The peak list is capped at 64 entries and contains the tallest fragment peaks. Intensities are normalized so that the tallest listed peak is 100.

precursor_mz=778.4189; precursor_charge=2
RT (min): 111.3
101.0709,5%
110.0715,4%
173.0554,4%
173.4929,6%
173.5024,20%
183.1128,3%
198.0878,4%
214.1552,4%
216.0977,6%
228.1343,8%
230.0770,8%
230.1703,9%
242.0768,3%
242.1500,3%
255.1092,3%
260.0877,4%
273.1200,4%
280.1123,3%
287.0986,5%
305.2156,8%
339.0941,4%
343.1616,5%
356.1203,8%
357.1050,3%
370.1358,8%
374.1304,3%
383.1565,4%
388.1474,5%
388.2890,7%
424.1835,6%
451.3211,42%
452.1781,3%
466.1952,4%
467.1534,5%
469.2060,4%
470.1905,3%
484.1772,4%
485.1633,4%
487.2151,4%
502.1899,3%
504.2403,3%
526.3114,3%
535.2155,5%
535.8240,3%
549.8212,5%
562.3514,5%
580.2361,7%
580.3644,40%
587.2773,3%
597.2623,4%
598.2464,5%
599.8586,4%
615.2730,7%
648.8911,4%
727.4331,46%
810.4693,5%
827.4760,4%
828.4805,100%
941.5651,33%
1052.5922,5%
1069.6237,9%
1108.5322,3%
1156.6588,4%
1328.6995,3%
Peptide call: LNDGSQITFEK(+304.21) - confident, 99%
Chemical formula: C62[13C]7H111N15[15N]2O23
Precursor error: +1.2 ppm
From protein: Apoptosis-inducing factor 1, mitochondrial (Aifm1, Q9Z0X1)
Protein positions: 244-254
Species: Mus musculus
Residues the ladder does not order: L1-N2
Ions assigned: imm Q = 101.07 | int. DG = 173.06 | int. SQ-H2O = 198.09 | int. QI-CO = 214.16 | int. SQ = 216.10 | b2+ = 228.13 | int. ND = 230.08 | int. DGS-H2O = 242.08 | int. QI = 242.15 | int. GSQ-H2O = 255.11 | int. DGS = 260.09 | int. GSQ = 273.12 | int. NDG = 287.10 | tag ion = 305.22 | b3+ = 343.16 | int. NDGS = 374.13 | b4-NH3+ = 383.16 | int. DGSQ = 388.15 | y1+ = 451.32 | b5-H2O+ = 469.21 | b5-NH3+ = 470.19 | b5+ = 487.22 | y6-H2O++ = 526.31 | y2-H2O+ = 562.35 | y2+ = 580.36 | a6+ = 587.28 | b6-H2O+ = 597.26 | b6-NH3+ = 598.25 | b6+ = 615.27 | y3+ = 727.43 | y4-H2O+ = 810.47 | y4+ = 828.48 | y5+ = 941.57 | y6-NH3+ = 1052.59 | y6+ = 1069.62 | y7+ = 1156.66 | y9+ = 1328.70

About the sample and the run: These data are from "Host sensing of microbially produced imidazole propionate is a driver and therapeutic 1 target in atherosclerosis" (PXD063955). Taxonomy: Mus musculus. The protease used was trypsin. Fragmentation was carried out by HCD, with Orbitrap Fusion as the instrument.